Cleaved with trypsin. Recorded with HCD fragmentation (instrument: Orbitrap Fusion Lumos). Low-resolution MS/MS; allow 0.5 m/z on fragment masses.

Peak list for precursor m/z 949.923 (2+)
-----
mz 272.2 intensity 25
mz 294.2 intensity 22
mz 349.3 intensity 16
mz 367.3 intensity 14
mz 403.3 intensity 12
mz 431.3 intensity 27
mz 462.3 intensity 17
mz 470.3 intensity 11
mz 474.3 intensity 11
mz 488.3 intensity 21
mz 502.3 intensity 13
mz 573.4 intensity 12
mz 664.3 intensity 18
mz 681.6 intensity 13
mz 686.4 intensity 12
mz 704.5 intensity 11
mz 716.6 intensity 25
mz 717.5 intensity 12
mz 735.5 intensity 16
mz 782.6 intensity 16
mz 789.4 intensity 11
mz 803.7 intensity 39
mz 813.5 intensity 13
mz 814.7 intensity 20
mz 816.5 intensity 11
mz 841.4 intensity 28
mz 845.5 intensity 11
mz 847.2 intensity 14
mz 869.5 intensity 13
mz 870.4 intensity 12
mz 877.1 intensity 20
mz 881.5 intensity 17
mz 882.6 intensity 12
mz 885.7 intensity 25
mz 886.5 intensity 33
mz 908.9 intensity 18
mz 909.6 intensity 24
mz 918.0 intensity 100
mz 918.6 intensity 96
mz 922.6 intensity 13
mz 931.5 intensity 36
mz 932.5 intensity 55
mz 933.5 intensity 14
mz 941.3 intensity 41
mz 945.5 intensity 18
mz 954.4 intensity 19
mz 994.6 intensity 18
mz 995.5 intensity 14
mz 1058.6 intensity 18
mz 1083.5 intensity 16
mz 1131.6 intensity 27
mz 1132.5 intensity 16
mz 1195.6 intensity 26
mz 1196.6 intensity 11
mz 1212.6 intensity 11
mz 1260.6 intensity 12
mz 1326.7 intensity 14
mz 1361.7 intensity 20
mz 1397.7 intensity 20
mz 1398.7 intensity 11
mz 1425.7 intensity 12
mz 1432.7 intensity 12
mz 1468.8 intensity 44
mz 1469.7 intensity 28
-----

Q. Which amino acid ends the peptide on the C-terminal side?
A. Lysine, K.

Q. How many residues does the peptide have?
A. A total of 17 residues.

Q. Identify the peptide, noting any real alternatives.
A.
1) AAEMATEHLEENAAHM(ox)K, 0.99

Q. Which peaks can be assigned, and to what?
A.
272.2	b3
294.2	y2
403.3	b4
431.3	y3
474.3	b5
502.3	y4
573.4	y5
686.4	b7-H2O
704.5	y12-H2O++ or b7
803.7	b15++
814.7	y14++
816.5	y7
841.4	b8
941.3	precursor-H2O++
945.5	y8
954.4	b9
1058.6	y9
1083.5	b10
1195.6	y10
1196.6	y10 M+1
1212.6	b11
1326.7	b12
1397.7	b13
1398.7	b13 M+1
1425.7	y12
1468.8	b14
1469.7	b14 M+1

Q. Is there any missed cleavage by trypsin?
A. No, none.

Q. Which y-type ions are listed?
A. y2, y3, y4, y5, y7, y8, y9, y10, y12 and y14.

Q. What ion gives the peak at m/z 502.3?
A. The peak at m/z 502.3 is y4: the last 4 residues (AHMK), charge 1+.